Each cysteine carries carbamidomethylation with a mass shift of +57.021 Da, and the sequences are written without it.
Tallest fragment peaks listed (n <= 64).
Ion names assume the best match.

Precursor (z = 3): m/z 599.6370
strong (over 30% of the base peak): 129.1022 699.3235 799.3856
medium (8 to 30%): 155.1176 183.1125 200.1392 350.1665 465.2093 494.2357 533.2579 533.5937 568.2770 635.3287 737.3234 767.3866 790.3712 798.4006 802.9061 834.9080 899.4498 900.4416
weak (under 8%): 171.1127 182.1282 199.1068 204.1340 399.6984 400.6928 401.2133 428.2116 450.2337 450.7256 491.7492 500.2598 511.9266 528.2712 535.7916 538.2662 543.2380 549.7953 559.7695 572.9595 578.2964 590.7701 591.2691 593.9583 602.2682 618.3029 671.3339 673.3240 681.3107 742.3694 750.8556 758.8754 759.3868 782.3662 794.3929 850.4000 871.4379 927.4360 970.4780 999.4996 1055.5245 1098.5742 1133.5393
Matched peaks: 129.1022 y1-H2O, 171.1127 int PT-CO, 182.1282 b2-H2O, 183.1125 b2-NH3, 199.1068 int PT, 200.1392 b2, 204.1340 y2, 350.1665 y6++, 399.6984 y7++, 401.2133 y4-CH4SO, 428.2116 int PTTQ, 465.2093 y4, 491.7492 b9-NH3++, 500.2598 b9++, 528.2712 y9++, 533.2579 y14+++, 533.5937 y14+++ isotope, 543.2380 int PTTQD, 549.7953 b10++, 593.9583 precursor-NH3+++, 602.2682 y5, 635.3287 y6-CH4SO, 671.3339 int PTTQDK, 699.3235 y6, 742.3694 b7, 750.8556 y13++, 767.3866 y14-CH4SO++, 790.3712 y14-H2O++, 798.4006 y7, 799.3856 y14++, 802.9061 y15-CH4SO++, 834.9080 y15++, 927.4360 y8, 999.4996 b9, 1055.5245 y9, 1098.5742 b10
Peptide call: KAPTTQDKEVPHNM(+15.99)GK - 99%
Mods: oxidation on M14
Formula: C75H125N23O26S
Theoretical neutral mass: 1795.8887 Da
Precursor error: +0.3 ppm
Bonds covered: 10 of 15
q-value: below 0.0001

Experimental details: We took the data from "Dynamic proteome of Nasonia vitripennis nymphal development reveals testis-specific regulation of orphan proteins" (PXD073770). The sample was taken from Nasonia vitripennis. Peptides were generated by digestion with trypsin. Acquisition was done on Q Exactive HF.